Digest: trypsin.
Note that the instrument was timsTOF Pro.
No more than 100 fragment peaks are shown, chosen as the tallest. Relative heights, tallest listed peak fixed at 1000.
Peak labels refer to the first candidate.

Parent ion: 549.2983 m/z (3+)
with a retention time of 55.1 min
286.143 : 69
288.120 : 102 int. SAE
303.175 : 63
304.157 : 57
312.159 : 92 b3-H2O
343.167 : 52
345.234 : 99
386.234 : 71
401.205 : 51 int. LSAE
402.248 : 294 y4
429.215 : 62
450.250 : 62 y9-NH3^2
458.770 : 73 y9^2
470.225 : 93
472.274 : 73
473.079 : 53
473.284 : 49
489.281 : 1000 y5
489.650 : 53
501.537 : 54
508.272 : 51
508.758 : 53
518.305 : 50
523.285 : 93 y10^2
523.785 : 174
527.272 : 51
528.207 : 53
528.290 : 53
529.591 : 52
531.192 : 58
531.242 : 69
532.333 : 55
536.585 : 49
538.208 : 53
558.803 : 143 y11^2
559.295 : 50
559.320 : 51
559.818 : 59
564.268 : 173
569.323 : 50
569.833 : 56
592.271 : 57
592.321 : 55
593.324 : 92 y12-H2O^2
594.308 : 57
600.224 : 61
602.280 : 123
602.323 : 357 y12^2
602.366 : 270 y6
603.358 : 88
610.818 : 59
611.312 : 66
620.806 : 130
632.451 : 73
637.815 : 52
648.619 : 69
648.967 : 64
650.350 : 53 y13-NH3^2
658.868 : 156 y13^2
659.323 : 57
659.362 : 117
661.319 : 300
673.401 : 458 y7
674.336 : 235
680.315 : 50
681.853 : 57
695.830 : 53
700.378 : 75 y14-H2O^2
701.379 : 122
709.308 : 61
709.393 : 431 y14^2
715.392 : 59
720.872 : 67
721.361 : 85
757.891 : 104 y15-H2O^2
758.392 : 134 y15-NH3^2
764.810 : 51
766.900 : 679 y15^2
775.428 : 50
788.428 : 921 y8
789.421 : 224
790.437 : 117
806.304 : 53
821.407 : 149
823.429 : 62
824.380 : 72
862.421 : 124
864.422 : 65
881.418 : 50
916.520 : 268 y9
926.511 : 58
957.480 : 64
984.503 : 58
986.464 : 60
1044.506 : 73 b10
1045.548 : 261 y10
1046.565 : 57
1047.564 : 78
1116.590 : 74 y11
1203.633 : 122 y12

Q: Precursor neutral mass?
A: From (m/z − 1.00728) × 3 we get 1644.873 Da.

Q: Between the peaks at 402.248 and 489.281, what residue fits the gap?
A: The residue matching the gap of 87.033 is serine (S), residue mass 87.032.

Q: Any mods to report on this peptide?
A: Nope.

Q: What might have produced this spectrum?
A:
1. LDTLSAEKDALSGAVR - 0.99

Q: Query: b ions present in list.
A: b10.

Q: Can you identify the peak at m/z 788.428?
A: That's y8 at m/z 788.428, in other words the last 8 residues (DALSGAVR), charge 1+.

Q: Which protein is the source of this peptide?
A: Huntingtin-interacting protein 1-related protein (HIP1R, O75146), residues 549 to 564.